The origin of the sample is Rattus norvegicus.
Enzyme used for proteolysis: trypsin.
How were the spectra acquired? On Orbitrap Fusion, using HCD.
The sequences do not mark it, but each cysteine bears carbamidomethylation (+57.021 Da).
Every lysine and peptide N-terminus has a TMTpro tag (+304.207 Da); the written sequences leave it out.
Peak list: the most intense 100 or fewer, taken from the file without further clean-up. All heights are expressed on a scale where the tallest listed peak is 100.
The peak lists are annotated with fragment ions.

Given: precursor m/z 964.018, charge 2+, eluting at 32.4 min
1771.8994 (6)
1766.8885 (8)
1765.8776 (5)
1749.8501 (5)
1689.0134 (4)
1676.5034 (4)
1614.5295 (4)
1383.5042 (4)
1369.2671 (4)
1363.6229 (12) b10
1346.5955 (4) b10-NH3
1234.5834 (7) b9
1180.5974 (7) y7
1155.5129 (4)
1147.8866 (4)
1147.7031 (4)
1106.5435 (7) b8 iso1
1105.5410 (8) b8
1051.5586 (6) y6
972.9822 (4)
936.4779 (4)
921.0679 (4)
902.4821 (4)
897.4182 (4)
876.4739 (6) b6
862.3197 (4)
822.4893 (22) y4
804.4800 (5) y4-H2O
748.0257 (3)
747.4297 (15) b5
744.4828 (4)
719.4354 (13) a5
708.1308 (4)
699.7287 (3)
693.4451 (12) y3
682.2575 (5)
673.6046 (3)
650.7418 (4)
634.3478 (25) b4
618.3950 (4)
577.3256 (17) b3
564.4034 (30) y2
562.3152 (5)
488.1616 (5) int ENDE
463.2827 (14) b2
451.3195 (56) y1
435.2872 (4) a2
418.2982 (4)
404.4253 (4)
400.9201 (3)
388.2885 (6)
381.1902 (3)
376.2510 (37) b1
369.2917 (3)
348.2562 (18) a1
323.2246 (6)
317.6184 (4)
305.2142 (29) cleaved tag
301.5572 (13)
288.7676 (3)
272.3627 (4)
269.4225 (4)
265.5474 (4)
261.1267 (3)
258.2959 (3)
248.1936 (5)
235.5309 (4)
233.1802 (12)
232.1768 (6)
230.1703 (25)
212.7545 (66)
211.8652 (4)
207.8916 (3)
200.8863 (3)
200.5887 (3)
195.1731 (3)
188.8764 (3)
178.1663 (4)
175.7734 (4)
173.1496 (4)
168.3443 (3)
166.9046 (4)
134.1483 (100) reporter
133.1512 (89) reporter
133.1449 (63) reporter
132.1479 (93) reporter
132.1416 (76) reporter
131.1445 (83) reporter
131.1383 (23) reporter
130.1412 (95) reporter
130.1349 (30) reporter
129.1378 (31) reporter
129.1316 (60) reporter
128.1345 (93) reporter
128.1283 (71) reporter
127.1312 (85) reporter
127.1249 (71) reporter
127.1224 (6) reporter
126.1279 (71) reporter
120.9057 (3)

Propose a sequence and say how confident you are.
ASNGIENDEEIK
Reliability: 99%